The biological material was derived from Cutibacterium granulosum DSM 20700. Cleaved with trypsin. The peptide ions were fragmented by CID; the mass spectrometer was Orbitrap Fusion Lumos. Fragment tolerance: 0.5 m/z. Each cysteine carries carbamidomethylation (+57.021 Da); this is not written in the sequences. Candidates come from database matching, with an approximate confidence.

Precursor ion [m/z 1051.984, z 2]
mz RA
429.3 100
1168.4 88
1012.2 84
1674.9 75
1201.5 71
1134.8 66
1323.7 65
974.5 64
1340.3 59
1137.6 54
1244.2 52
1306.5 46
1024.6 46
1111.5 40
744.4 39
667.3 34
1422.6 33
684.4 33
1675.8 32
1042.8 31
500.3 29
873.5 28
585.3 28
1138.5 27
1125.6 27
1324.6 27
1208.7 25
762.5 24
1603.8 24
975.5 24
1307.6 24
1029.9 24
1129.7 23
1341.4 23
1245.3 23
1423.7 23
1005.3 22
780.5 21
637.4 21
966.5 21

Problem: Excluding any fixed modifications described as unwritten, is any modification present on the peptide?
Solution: No.

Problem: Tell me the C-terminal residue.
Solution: K, lysine.

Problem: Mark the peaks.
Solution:
y4 429.3
y5 500.3
y7 744.4
y8 873.5
y9 974.5
y10 1137.6
y11 1208.7
y12 1323.7
y13 1422.6
b7 780.5
b9 966.5
b10 1129.7
b14 1603.8
b15 1674.9
b7-H2O 762.5
prec-H2O²⁺ 1042.8
y9 iso1 975.5
y10 iso1 1138.5
y12 iso1 1324.6
y13 iso1 1423.7
b15 iso1 1675.8

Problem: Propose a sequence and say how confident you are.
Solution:
1. SLMAFMVDAYTEDEAPNAK - 90%

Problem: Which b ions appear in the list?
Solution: b7, b9, b10, b14 and b15.

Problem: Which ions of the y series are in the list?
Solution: y4, y5, y7, y8, y9, y10, y11, y12 and y13.